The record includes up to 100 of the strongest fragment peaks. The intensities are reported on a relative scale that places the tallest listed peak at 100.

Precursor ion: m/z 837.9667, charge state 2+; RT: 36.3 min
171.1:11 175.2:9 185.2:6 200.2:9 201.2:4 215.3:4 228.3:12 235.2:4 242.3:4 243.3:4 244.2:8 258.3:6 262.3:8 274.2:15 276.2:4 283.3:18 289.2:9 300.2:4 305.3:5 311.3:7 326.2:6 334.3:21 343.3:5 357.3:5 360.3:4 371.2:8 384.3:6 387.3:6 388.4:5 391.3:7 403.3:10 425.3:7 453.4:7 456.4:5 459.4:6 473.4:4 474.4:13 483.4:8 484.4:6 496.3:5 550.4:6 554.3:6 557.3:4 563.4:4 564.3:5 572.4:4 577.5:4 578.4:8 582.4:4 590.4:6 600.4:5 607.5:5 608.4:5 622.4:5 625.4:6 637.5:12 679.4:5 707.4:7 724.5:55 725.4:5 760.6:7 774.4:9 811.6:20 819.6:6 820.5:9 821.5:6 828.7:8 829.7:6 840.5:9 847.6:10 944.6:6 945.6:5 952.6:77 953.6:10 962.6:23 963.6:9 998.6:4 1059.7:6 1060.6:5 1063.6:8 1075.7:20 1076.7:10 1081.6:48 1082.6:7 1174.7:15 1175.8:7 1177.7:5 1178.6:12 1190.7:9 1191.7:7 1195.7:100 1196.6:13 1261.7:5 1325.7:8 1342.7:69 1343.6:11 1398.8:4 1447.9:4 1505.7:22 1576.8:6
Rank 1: NLSSVVLN(deam)SGLTTIGAK
Est. probability: 99%
Theoretical neutral mass: 1673.9200 Da
Error: -0.7 ppm
Share of listed intensity explained: 24%
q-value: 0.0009
Identified fragments: 724.5 (y15 2+); 962.6 (y10); 811.6 (b8-NH3); 1075.7 (y11); 1174.7 (y12); 637.5 (y13 2+); 228.3 (b2); 1076.7 (y11 isotope); 847.6 (y9); 200.2 (a2 or y2-H2O); 963.6 (y10 isotope); 371.2 (y4-NH3); 483.4 (b5-H2O); 760.6 (y8); 1175.8 (y12 isotope); 258.3 (y3-NH3); 384.3 (b4-H2O); 590.4 (y6); 388.4 (y4); 600.4 (b6); 1447.9 (y15); 582.4 (b6-H2O)

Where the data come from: The sample: organism: enrichment culture (Acetobacterium wieringae and Comamonas sp.); material: cells; medium: H2/bicarbonate minimal medium; treatment: no isoprene; time: 10 days. Proteins were cut into peptides with trypsin. Spectra were acquired by HCD fragmentation; the instrument was Orbitrap Fusion Lumos. Fragment m/z values are accurate only to about 0.5.